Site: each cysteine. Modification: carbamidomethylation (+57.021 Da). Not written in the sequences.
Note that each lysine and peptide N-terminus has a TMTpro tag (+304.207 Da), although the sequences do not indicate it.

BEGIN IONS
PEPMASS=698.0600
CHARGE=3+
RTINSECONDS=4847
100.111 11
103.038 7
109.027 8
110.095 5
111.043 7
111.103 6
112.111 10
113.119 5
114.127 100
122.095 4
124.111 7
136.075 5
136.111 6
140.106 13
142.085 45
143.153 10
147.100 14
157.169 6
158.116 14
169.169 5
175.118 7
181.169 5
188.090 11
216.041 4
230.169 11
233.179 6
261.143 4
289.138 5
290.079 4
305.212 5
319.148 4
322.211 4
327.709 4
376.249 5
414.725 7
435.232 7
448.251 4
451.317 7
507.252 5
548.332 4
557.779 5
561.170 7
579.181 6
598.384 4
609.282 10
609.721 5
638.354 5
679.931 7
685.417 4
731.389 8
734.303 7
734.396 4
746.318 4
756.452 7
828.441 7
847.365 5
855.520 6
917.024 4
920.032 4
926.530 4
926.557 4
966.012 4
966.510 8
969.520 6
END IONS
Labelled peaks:
  451.317 y1
  598.384 y2
  685.417 y3
  756.452 y4
  855.520 y5
  926.557 y6
  679.931 y7++
  376.249 b1
  734.303 b3
  136.075 imm Y
  216.041 imm Y(ph)
  305.212 tag ion
Best hit: AY[Phospho]DKAVASFK (confidence 90%)
Calculated mass: 2091.1587 Da; Bond coverage: 8 of 9; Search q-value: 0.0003; Protein match: Survival motor neuron protein (SMN1, Q16637); Residues: 42-51; Protein's organism: Homo sapiens; Observed mass: 2091.158 Da

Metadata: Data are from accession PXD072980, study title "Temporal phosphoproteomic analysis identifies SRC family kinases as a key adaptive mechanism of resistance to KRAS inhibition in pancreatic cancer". This sample is of Homo sapiens origin. Experimental condition: strain: SW1990; material: pancreatic cancer cells. Digestion: trypsin. Instrument used: Orbitrap Exploris 480. Fragmentation used: HCD.